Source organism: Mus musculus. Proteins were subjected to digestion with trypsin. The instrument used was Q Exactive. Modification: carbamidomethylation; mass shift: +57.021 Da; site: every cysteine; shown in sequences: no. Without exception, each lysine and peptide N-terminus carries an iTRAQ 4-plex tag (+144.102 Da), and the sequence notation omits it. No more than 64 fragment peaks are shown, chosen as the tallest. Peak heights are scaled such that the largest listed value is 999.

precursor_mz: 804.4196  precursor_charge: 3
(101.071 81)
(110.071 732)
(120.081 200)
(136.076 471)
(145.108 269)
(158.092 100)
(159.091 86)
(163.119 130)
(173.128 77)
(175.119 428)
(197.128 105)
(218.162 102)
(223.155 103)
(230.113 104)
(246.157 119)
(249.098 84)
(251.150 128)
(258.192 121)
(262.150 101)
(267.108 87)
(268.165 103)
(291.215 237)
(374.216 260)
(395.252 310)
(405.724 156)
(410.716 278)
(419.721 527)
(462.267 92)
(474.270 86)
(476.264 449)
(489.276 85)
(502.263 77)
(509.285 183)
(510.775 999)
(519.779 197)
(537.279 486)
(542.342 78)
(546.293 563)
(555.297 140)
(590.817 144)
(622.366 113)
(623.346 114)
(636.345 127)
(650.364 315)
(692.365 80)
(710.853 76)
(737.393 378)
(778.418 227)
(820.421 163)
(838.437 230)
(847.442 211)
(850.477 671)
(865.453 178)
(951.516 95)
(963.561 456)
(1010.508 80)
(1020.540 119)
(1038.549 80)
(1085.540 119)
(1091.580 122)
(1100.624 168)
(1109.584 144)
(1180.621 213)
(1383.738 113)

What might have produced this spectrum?
* TQYLQSYGPEHLLTFSNLR | 99%

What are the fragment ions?
immonium H (110.071) | y(7) (850.477) | b(3) (537.279) | immonium Y (136.076) | y(8) (963.561) | y(1) (175.119) | y(6) (737.393) | b(4) (650.364) | intact tag (145.108) | b(2) (374.216) | b(5) (778.418) | b(6)-H2O (847.442) | immonium F (120.081) | a(3) (509.285) | b(6) (865.453) | y(9) (1100.624) | internal-HL (251.150) | y(5) (636.345) | b(1) (246.157) | b(8) (1085.540) | y(12) (1383.738) | a(4) (622.366) | internal-HL-CO (223.155) | a(1) (218.162) | y(1)-NH3 (158.092) | internal-EH (267.108) | y(4) (489.276) | internal-EH-H2O (249.098) | immonium Q (101.071) | b(7)-H2O (1010.508)

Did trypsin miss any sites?
No.

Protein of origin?
Vacuolar protein sorting-associated protein 33B (Vps33b, P59016), residues 420 to 438.

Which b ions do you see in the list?
b1, b2, b3, b4, b5, b6 and b8.